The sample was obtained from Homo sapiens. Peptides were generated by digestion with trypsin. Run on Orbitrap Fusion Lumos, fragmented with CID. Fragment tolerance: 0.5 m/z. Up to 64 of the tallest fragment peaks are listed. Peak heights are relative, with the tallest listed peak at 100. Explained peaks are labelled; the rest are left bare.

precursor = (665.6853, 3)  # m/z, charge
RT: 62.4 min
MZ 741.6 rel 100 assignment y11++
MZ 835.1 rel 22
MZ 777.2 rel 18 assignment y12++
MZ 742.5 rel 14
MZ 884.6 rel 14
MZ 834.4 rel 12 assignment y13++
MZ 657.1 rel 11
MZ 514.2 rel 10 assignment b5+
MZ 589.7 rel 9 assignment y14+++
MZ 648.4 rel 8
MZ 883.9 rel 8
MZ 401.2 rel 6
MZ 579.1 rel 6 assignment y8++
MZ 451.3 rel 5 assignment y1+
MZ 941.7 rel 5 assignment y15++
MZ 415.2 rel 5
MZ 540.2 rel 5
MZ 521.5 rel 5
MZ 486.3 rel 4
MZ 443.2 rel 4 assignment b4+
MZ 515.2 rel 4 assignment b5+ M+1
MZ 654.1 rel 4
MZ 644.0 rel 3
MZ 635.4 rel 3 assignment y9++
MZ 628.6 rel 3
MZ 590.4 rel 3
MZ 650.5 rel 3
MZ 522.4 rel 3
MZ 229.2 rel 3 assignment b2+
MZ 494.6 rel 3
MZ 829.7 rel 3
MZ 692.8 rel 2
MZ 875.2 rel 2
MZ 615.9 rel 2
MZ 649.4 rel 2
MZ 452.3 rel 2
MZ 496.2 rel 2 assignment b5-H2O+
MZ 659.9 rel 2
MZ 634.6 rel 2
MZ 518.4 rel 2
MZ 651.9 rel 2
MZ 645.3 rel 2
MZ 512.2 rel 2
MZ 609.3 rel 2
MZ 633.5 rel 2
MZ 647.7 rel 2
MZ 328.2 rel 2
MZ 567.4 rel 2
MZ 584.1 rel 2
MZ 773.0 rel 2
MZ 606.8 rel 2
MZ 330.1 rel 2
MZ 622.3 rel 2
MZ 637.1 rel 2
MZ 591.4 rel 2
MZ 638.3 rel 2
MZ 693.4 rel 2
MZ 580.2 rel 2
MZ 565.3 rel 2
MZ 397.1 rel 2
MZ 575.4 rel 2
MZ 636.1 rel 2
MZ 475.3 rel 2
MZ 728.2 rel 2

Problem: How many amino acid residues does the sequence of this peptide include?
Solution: It contains 16 residues.

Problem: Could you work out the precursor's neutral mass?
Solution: 1994.034 Da. Working: subtract the proton mass 1.00728 from the m/z, then multiply by 3.

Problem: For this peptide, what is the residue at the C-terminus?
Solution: K, lysine.

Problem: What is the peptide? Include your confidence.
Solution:
1. IDVDAPDIDIHGPDAK[+304.2071] 0.99

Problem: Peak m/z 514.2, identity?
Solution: You are looking at b5+ at m/z 514.2, which corresponds to the first 5 residues (IDVDA), charge 1+.

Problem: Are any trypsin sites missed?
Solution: No.

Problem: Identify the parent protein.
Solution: Neuroblast differentiation-associated protein AHNAK (AHNAK, Q09666), residues 3260 to 3275.